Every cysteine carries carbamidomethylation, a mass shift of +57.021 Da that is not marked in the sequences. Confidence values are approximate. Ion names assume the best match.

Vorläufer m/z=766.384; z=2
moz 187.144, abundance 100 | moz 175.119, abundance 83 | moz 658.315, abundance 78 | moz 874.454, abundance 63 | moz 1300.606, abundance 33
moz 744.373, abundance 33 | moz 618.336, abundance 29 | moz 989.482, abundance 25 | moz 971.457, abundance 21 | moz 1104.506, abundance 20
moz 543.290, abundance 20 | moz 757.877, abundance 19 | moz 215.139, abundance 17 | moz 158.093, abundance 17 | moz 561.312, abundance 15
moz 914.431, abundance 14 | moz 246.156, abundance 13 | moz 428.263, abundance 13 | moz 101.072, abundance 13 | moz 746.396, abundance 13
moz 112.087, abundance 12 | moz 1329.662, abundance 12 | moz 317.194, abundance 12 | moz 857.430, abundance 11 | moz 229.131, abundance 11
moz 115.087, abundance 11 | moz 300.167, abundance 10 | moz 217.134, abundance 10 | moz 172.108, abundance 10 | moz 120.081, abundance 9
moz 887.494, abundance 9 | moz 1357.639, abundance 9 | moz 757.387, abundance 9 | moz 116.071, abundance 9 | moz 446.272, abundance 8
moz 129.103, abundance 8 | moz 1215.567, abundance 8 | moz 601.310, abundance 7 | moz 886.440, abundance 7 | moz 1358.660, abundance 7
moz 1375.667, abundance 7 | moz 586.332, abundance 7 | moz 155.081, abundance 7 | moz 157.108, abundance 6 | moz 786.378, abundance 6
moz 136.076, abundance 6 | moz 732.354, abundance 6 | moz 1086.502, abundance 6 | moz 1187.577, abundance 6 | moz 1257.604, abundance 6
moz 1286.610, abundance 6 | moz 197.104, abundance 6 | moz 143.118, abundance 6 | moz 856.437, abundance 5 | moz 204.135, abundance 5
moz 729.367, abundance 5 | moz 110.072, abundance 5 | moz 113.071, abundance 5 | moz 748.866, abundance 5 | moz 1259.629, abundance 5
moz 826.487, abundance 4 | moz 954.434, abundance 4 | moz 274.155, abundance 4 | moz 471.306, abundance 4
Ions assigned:
| m/z | ion |
|---|---|
| 175.119 | y1 +R |
| 246.156 | y2 +A |
| 317.194 | y3 +A |
| 561.312 | y5 +PF |
| 618.336 | y6 +G |
| 746.396 | y7 +Q |
| 874.454 | y8 +Q |
| 989.482 | y9 +D |
| 1104.506 | y10 +D |
| 215.139 | b2 +TI |
| 428.263 | b4 +GR |
| 543.290 | b5 +D |
| 658.315 | b6 +D |
| 786.378 | b7 +Q |
| 914.431 | b8 +Q |
| 971.457 | b9 +G |
| 1215.567 | b11 +PF |
| 1286.610 | b12 +A |
| 1357.639 | b13 +A |
| 157.108 | y1-H2O |
| 158.093 | y1-NH3 |
| 229.131 | y2-NH3 |
| 300.167 | y3-NH3 |
| 601.310 | y6-NH3 |
| 729.367 | y7-NH3 |
| 857.430 | y8-NH3 |
| 1086.502 | y10-H2O |
| 1300.606 | y12-NH3 |
| 954.434 | b9-NH3 |
| 187.144 | a2 |
| 886.440 | a8 |
| 1187.577 | a11 |
| 1329.662 | a13 |
| 757.387 | parent-H2O²⁺ |
| 757.877 | parent-NH3²⁺ |
| 155.081 | int GP |
| 101.072 | Imm-Q |
| 112.087 | Imm-R-NH3 |
| 120.081 | Imm-F |
Top hit: TIGRDDQQGPFAAR, probability 0.99
PTMs: none | Share of listed intensity explained: 80% | Cleavages seen: 10 of 13 | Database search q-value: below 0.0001 | From protein: Leucine-specific-binding protein LivK (L490_2724, A0ABR4RJF3) | Organism: Bordetella bronchiseptica | Precursor neutral mass: 1530.753 Da | Stretches of unproven order: T1-I2, G3-R4, P10-F11

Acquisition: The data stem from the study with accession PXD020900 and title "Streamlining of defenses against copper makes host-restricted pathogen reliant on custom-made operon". This sample is of Bordetella bronchiseptica origin. French press lysis; ultracentrifugation into soluble and insoluble fractions; short SDS-PAGE stacking, one gel slice per sample, in-gel trypsin digestion; nanoLC C18 500 mm, 170 min gradient; Q Exactive HCD top-15 DDA. The sample: material: cells; medium: Stainer-Scholte medium. Digest: trypsin. The instrument in this experiment was Q Exactive.